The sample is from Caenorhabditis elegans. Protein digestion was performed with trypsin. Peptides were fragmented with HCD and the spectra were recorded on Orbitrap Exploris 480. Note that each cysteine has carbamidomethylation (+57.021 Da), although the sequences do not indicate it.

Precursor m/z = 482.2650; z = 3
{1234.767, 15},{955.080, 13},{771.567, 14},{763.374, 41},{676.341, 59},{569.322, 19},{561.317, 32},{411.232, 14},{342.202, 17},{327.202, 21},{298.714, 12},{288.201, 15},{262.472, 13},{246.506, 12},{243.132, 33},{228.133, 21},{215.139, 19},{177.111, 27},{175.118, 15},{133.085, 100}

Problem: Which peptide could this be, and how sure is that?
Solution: LEVLNLSDCLIR
How sure: very strong, 99%

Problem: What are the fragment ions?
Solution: 175.118 = y1; 215.139 = a2; 228.133 = internal LN; 243.132 = b2; 288.201 = y2; 327.202 = internal VLN; 342.202 = b3; 561.317 = y4; 569.322 = b5; 676.341 = y5; 763.374 = y6

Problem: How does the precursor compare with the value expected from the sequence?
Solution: The deviation from the calculated m/z of 482.2658 is -1.6 ppm.

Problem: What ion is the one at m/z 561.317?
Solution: m/z 561.317 = y4; the last 4 residues (CLIR), charge 1+.